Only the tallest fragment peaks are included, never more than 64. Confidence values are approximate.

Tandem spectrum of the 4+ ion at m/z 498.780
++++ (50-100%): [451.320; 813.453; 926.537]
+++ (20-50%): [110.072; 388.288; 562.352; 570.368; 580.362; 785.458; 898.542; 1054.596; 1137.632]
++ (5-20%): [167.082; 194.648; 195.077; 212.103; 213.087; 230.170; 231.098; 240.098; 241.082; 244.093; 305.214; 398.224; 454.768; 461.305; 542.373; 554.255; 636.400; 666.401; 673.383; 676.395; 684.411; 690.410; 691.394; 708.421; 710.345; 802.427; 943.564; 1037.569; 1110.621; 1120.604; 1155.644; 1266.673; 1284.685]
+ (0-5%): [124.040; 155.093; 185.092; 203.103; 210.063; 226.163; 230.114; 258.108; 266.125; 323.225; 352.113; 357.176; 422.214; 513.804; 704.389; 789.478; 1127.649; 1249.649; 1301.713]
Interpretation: HK[TMTpro]NEIQTEQEK[TMTpro] 0.99
PTMs: a TMTpro tag on K2 and a TMTpro tag on K11
Explained intensity: 81%
Cleavages seen: 9 of 10
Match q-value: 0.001
From protein: MICOS complex subunit MIC60 (IMMT, A0A9F2RAL8)
Protein positions: 460-470
Organism: Python bivittatus
Observed mass: 1991.091 Da
Residues the ladder does not order: H1-K2
Matched peaks:
  451.32 y(1) +K[TMTpro]
  226.16 y(1)(2+)
  580.36 y(2) +E
  708.42 y(3) +Q
  570.37 b(2) +HK[TMTpro]
  684.41 b(3) +N
  813.45 b(4) +E
  926.54 b(5) +I
  1054.60 b(6) +Q
  1155.64 b(7) +T
  1284.69 b(8) +E
  562.35 y(2)-H2O
  690.41 y(3)-H2O
  691.39 y(3)-NH3
  666.40 b(3)-H2O
  398.22 b(4)-H2O(2+)
  454.77 b(5)-H2O(2+)
  1037.57 b(6)-NH3
  1137.63 b(7)-H2O
  1266.67 b(8)-H2O
  542.37 a(2)
  785.46 a(4)
  898.54 a(5)
  1127.65 a(7)
  203.10 internal-TE-CO
  212.10 internal-QT-H2O
  213.09 internal-TE-H2O
  230.11 internal-QT
  231.10 internal-TE
  240.10 internal-EQ-H2O
  244.09 internal-NE
  258.11 internal-EQ
  357.18 internal-NEI
  676.40 internal-K[TMTpro]NE
  789.48 internal-K[TMTpro]NEI
  110.07 H immonium
  305.21 tag ion

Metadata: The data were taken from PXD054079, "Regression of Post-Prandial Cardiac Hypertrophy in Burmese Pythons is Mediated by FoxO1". Species sampled: Python bivittatus. The enzyme used for digestion was trypsin. Measured on Q Exactive HF-X. Note that fragments of known charge are reported as if singly charged.